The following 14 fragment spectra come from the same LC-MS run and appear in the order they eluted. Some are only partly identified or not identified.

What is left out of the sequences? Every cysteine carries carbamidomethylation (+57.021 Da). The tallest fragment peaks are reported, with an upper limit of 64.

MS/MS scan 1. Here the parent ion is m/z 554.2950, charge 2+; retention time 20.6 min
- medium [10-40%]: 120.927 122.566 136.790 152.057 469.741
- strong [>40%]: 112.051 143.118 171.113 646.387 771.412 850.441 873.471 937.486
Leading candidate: AVSGM[+15.9949]TSLVAR [90%]
Chemical formula: C45H82N14O16S; Backbone bonds with an ion: 3 of 10; Order taken from the database: A1-V2, G4-M5, T6-R11
Ions assigned: 646.387 [y6], 850.441 [y8], 937.486 [y9], 171.113 [b2], 143.118 [a2]

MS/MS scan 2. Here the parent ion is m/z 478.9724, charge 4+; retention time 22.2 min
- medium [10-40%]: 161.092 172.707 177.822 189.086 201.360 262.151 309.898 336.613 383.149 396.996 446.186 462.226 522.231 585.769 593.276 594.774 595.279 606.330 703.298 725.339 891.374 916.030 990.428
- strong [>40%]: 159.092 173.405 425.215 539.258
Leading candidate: TSADNQHHVPTWNYSR [90%]
Chemical formula: C82H117N27O27; Backbone bonds with an ion: 7 of 15; Order taken from the database: T1-S2, A3-H8, P10-T11, S15-R16
Ions assigned: 262.151 [y2], 425.215 [y3], 539.258 [y4], 725.339 [y5], 462.226 [y7++], 189.086 [b2], 891.374 [b8], 446.186 [b8++], 990.428 [b9], 594.774 [b11++], 522.231 [y4-NH3], 585.769 [b11-H2O++], 161.092 [a2], 159.092 [Imm-W], 595.279 [b11++ M+1]

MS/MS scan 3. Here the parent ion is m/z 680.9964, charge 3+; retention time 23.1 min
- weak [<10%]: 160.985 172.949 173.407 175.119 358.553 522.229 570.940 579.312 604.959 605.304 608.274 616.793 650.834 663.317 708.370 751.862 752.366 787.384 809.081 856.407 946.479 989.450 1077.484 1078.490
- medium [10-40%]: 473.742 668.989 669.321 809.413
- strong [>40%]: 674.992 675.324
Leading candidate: QTTHASDGSPLHTEAGYIR [90%]
Chemical formula: C86H133N27O31; Backbone bonds with an ion: 8 of 18; Order taken from the database: Q1-T3, S6-D7, G8-L11, E14-I18
Ions assigned: 175.119 [y1], 708.370 [y6], 809.413 [y7], 946.479 [y8], 473.742 [y8++], 650.834 [y12++], 751.862 [y14++], 787.384 [y15++], 570.940 [y16+++], 616.793 [b12++], 522.229 [b5-NH3], 608.274 [b6-H2O], 1077.484 [b11-H2O], 1078.490 [b11-NH3], 674.992 [parent-H2O+++], 675.324 [parent-NH3+++], 752.366 [y14++ M+1]

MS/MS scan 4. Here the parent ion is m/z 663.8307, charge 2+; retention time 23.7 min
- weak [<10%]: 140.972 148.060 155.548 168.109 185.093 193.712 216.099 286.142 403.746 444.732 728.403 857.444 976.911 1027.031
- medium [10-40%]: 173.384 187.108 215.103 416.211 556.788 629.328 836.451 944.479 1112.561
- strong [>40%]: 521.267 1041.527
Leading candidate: DVAPSEVVNPGDK [99%]
Chemical formula: C56H91N15O22; Backbone bonds with an ion: 7 of 12; Order taken from the database: D1-V2, V8-N9, P10-K13
Ions assigned: 416.211 [y4], 629.328 [y6], 728.403 [y7], 857.444 [y8], 944.479 [y9], 1041.527 [y10], 521.267 [y10++], 1112.561 [y11], 556.788 [y11++], 215.103 [b2], 286.142 [b3], 187.108 [a2], 185.093 [int. PS]

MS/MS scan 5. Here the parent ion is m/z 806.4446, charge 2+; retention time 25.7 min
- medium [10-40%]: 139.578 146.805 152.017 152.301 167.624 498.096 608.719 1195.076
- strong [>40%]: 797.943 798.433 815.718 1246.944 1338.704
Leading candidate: RIDTIQSNPAIEVR [60%]; something else [40%]
Ions assigned: 798.433 [y7], 1338.704 [b12], 797.943 [parent-NH3++]

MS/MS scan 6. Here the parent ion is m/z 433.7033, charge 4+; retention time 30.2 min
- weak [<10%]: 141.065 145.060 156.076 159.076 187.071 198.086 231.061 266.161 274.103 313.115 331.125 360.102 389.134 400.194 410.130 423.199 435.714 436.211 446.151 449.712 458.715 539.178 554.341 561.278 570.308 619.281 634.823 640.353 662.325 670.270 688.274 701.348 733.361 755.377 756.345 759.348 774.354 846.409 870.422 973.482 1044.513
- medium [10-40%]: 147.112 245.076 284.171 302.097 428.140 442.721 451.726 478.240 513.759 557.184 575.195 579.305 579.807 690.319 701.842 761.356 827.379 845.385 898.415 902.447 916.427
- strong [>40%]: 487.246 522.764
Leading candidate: GSADDELAAFDRAEHK [99%]
Chemical formula: C72H110N22O28; Backbone bonds with an ion: 11 of 15; Order taken from the database: G1-S2, A3-D4, R12-E14
Ions assigned: 147.112 [y1], 284.171 [y2], 640.353 [y5], 755.377 [y6], 902.447 [y7], 451.726 [y7++], 973.482 [y8], 487.246 [y8++], 1044.513 [y9], 522.764 [y9++], 579.305 [y10++], 145.060 [b2], 331.125 [b4], 446.151 [b5], 575.195 [b6], 688.274 [b7], 266.161 [y2-H2O], 442.721 [y7-H2O++], 478.240 [y8-H2O++], 513.759 [y9-H2O++], 634.823 [y11-H2O++], 198.086 [b3-H2O], 313.115 [b4-H2O], 428.140 [b5-H2O], 557.184 [b6-H2O], 670.270 [b7-H2O], 141.065 [int. SA-H2O], 159.076 [int. SA], 187.071 [int. AD], 231.061 [int. DD], 245.076 [int. DE], 274.103 [int. SAD], 302.097 [int. ADD], 360.102 [int. DDE], 579.807 [y10++ M+1]

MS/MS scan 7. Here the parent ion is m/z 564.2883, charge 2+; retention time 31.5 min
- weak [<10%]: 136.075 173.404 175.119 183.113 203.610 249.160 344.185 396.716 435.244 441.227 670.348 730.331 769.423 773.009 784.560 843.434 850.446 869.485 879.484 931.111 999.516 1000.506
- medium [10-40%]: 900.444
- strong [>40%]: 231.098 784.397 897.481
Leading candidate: GAVGLRDDLPD [99%]
Chemical formula: C47H78N14O18; Backbone bonds with an ion: 6 of 10; Order taken from the database: G1-A2, R6-D8, P10-D11
Ions assigned: 231.098 [y2], 344.185 [y3], 730.331 [y6], 843.434 [y7], 900.444 [y8], 999.516 [y9], 784.397 [b8], 897.481 [b9], 869.485 [a9]

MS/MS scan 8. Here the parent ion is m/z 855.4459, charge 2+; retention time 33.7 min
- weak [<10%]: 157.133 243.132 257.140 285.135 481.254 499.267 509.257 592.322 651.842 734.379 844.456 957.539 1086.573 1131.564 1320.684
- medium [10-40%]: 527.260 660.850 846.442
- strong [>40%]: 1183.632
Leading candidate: EIFHPELGQEILER [90%]
Chemical formula: C77H120N20O24; Backbone bonds with an ion: 6 of 13; Order taken from the database: E1-I2, G8-R14
Ions assigned: 844.456 [y7], 957.539 [y8], 1086.573 [y9], 1183.632 [y10], 592.322 [y10++], 1320.684 [y11], 660.850 [y11++], 734.379 [y12++], 243.132 [b2], 527.260 [b4], 651.842 [y11-H2O++], 509.257 [b4-H2O], 499.267 [a4], 846.442 [parent-H2O++], 257.140 [int. FH-CO], 285.135 [int. FH]

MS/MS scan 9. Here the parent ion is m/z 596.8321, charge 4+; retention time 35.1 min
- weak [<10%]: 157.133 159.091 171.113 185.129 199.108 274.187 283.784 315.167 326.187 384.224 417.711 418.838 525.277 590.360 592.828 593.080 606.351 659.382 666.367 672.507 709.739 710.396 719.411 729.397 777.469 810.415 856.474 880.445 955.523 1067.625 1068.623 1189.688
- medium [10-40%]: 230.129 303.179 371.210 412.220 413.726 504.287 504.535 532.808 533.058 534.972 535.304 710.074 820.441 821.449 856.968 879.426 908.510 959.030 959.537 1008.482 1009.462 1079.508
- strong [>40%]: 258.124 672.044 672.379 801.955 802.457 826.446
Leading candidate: WALPTGGVPSTHILKPPITDQR [90%]
Chemical formula: C109H174N30O30; Backbone bonds with an ion: 10 of 21; Order taken from the database: W1-A2, G6-V8, P9-T11, H12-I13, L14-K15, P17-D20, Q21-R22
Ions assigned: 303.179 [y2], 729.397 [y6], 826.446 [y7], 413.726 [y7++], 1067.625 [y9], 659.382 [y11++], 801.955 [y14++], 534.972 [y14+++], 908.510 [y17++], 959.030 [y18++], 672.044 [y19+++], 504.287 [y19++++], 709.739 [y20+++], 258.124 [b2], 371.210 [b3], 230.129 [a2], 157.133 [int. AL-CO], 171.113 [int. PT-CO], 185.129 [int. AL], 199.108 [int. PT], 315.167 [int. TGGV], 412.220 [int. PTGGV], 159.091 [Imm-W], 504.535 [y19++++ M+1], 535.304 [y14+++ M+1], 672.379 [y19+++ M+1], 710.074 [y20+++ M+1], 802.457 [y14++ M+1], 959.537 [y18++ M+1], 1068.623 [y9 M+1]

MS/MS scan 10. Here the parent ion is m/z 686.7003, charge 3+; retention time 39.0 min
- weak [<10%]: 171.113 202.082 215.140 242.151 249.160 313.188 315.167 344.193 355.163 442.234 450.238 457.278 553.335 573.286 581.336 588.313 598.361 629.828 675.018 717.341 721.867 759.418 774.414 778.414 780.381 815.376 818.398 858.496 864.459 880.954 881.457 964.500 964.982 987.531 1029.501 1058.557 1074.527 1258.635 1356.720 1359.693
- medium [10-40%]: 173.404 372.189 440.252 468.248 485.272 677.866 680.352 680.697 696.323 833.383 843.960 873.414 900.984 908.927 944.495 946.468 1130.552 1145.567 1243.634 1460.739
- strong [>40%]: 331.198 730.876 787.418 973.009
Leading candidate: IGSNLITTLAQLHSYDPSK [99%]
Chemical formula: C91H148N24O30; Backbone bonds with an ion: 14 of 18; Order taken from the database: S14-D16, P17-K19
Ions assigned: 331.198 [y3], 696.323 [y6], 833.383 [y7], 946.468 [y8], 1074.527 [y9], 1145.567 [y10], 573.286 [y10++], 629.828 [y11++], 1359.693 [y12], 680.352 [y12++], 1460.739 [y13], 730.876 [y13++], 787.418 [y14++], 843.960 [y15++], 900.984 [y16++], 944.495 [y17++], 973.009 [y18++], 171.113 [b2], 372.189 [b4], 485.272 [b5], 598.361 [b6], 864.459 [b16++], 313.188 [y3-H2O], 815.376 [y7-H2O], 721.867 [y13-H2O++], 778.414 [y14-H2O++], 964.500 [y18-NH3++], 355.163 [b4-NH3], 468.248 [b5-NH3], 581.336 [b6-NH3], 344.193 [a4], 457.278 [a5], 680.697 [parent-H2O+++], 202.082 [int. SN], 215.140 [int. IT], 242.151 [int. QL], 315.167 [int. SNL]

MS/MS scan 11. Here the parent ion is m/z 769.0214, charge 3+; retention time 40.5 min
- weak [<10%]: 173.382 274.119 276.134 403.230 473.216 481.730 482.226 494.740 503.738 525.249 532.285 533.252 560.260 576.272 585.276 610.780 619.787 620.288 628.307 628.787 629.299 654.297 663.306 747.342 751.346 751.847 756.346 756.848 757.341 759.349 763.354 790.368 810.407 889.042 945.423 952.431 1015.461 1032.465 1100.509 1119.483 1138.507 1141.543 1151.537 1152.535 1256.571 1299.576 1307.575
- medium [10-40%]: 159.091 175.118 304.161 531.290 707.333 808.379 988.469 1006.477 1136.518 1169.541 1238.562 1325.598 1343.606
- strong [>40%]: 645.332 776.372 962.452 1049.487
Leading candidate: FQFHFTPTYSSWMNQVER [99%]
Chemical formula: C107H145N27O29S; Backbone bonds with an ion: 14 of 17; Order taken from the database: F1-Q2, F3-H4, P7-T8
Ions assigned: 175.118 [y1], 304.161 [y2], 403.230 [y3], 531.290 [y4], 645.332 [y5], 776.372 [y6], 962.452 [y7], 481.730 [y7++], 1049.487 [y8], 525.249 [y8++], 1136.518 [y9], 1299.576 [y10], 1015.461 [y16++], 276.134 [b2], 560.260 [b4], 707.333 [b5], 808.379 [b6], 1006.477 [b8], 503.738 [b8++], 1169.541 [b9], 585.276 [b9++], 1256.571 [b10], 628.787 [b10++], 1343.606 [b11], 628.307 [y5-NH3], 759.349 [y6-NH3], 945.423 [y7-NH3], 473.216 [y7-NH3++], 1032.465 [y8-NH3], 1119.483 [y9-NH3], 790.368 [b6-H2O], 988.469 [b8-H2O], 494.740 [b8-H2O++], 1151.537 [b9-H2O], 576.272 [b9-H2O++], 1238.562 [b10-H2O], 619.787 [b10-H2O++], 1325.598 [b11-H2O], 663.306 [b11-H2O++], 756.346 [b12-H2O++], 1141.543 [a9], 763.354 [parent-NH3+++], 274.119 [int. SW], 533.252 [int. FHFT], 159.091 [Imm-W], 620.288 [b10-H2O++ M+1], 756.848 [b12-H2O++ M+1], 1152.535 [b9-H2O M+1]

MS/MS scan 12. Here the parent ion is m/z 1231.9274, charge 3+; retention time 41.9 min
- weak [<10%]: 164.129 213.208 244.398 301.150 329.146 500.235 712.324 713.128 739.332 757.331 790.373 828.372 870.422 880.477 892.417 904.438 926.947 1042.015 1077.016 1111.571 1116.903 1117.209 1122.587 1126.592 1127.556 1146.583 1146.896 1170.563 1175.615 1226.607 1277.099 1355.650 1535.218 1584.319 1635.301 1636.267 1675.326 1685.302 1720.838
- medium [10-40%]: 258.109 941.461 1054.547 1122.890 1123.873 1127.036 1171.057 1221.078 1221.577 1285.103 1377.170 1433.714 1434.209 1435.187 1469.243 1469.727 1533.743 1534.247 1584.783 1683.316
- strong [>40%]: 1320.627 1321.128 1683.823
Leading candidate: AADAPTTEALLAQTSTALDSSVGVEEAVGDDREFTR [90%]
Chemical formula: C154H249N43O62; Backbone bonds with an ion: 15 of 35; Order taken from the database: A1-D3, P5-T7, T16-D19, S20-V22, G23-V24, E25-E33, F34-R36
Ions assigned: 712.324 [y12++], 790.373 [y14++], 926.947 [y17++], 1127.036 [y21++], 1170.563 [y22++], 1221.078 [y23++], 1285.103 [y24++], 1320.627 [y25++], 1377.170 [y26++], 1433.714 [y27++], 1469.243 [y28++], 1533.743 [y29++], 1683.316 [y32++], 258.109 [b3], 329.146 [b4], 757.331 [b8], 828.372 [b9], 941.461 [b10], 1054.547 [b11], 1636.267 [b33++], 739.332 [b8-H2O], 301.150 [a4], 500.235 [int. PTTEA], 1171.057 [y22++ M+1], 1221.577 [y23++ M+1], 1321.128 [y25++ M+1], 1434.209 [y27++ M+1], 1534.247 [y29++ M+1], 1683.823 [y32++ M+1]

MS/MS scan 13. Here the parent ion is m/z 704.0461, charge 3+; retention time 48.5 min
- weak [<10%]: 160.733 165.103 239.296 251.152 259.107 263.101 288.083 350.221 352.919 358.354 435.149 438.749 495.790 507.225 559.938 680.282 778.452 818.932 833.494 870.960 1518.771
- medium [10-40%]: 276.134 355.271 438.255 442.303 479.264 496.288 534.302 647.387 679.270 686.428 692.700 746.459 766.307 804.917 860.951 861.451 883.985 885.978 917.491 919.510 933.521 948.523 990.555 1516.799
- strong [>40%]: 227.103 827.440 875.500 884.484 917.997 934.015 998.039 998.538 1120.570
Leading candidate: KLLSPFFDGDPSVIHLVEP [99%]
Chemical formula: C100H152N22O28; Backbone bonds with an ion: 11 of 18; Order taken from the database: K1-L3, P5-F6, G9-D10, P11-I14
Ions assigned: 990.555 [y9], 495.790 [y9++], 355.271 [b3], 442.303 [b4], 686.428 [b6], 833.494 [b7], 948.523 [b8], 1120.570 [b10], 1516.799 [b14], 827.440 [b15++], 883.985 [b16++], 933.521 [b17++], 998.039 [b18++], 227.103 [y2-H2O], 875.500 [y8-H2O], 438.255 [y8-H2O++], 818.932 [b15-NH3++], 251.152 [int. IH], 288.083 [int. DGD], 350.221 [int. VIH], 435.149 [int. FDGD], 479.264 [int. HLVE], 507.225 [int. PFFD], 534.302 [int. PSVIH], 647.387 [int. PSVIHL], 679.270 [int. PFFDGD], 998.538 [b18++ M+1]

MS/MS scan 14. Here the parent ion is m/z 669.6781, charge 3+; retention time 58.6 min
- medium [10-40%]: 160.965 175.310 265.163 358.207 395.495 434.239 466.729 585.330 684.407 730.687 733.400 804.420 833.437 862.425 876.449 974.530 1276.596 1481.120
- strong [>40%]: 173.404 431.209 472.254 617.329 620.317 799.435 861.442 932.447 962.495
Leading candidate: SYKPDAAAGAIYDVINPNK [90%]
Chemical formula: C90H139N23O29; Backbone bonds with an ion: 8 of 18; Order taken from the database: S1-G9, P17-K19
Ions assigned: 358.207 [y3], 472.254 [y4], 585.330 [y5], 684.407 [y6], 799.435 [y7], 962.495 [y8], 431.209 [b9++], 932.447 [b10], 466.729 [b10++]

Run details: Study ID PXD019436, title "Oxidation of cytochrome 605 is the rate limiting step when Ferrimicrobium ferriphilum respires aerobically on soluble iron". Taxon: Ferrimicrobium acidiphilum DSM 19497. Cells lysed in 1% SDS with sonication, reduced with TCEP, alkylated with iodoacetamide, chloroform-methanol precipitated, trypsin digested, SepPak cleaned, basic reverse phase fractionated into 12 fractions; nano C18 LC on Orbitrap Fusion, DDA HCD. Cleavage enzyme: trypsin. Mass spectrometer Orbitrap Fusion, fragmentation HCD.